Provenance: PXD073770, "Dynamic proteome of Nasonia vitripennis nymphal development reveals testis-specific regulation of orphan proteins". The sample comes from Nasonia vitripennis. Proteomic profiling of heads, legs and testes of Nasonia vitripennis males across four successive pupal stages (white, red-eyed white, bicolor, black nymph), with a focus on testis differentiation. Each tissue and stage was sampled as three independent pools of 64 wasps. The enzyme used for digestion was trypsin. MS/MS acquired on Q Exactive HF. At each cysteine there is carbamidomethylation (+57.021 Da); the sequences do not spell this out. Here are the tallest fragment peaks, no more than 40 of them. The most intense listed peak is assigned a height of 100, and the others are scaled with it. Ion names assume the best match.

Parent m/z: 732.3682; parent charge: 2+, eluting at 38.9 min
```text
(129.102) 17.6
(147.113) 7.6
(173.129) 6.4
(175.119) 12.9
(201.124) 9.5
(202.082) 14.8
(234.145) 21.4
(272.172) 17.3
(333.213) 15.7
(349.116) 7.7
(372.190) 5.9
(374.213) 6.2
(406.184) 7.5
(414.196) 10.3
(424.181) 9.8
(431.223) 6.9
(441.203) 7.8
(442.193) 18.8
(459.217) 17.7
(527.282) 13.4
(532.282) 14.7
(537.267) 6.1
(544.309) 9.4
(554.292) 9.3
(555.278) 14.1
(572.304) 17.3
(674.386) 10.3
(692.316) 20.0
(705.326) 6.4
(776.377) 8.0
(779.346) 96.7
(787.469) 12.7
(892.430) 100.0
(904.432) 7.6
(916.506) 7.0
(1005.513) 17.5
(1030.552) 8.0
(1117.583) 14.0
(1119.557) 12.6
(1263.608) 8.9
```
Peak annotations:
- 175.119: y1
- 374.213: y3
- 532.282: y5
- 692.316: y6
- 779.346: y7
- 892.430: y8
- 1005.513: y9
- 1119.557: y10
- 1263.608: y12
- 201.124: b2
- 459.217: b5
- 572.304: b6
- 442.193: b5-NH3
- 554.292: b6-H2O
- 555.278: b6-NH3
- 173.129: a2
- 431.223: a5
- 544.309: a6
- 372.190: int(GSNI)
Match: LSGSNIISCGTAQR
Assignment confidence: 99%
Modifications: only the fixed ones
Elemental formula: C58H102N20O22S
Calculated mass: 1462.7198 Da
Matched intensity: 64%
Cleavages seen: 9 of 13
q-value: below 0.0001
Order taken from the database: L1-S2, G3-S4, G10-T11, A12-Q13
Another precursor seems to contribute: SGGM(+15.99)SNELNNIVSK (2+), giving y1 147.113, b3 202.082, y2 234.145, y3 333.213, b4 349.116, y6 674.386, y7 787.469, y8 916.506, y9 1030.552, y10 1117.583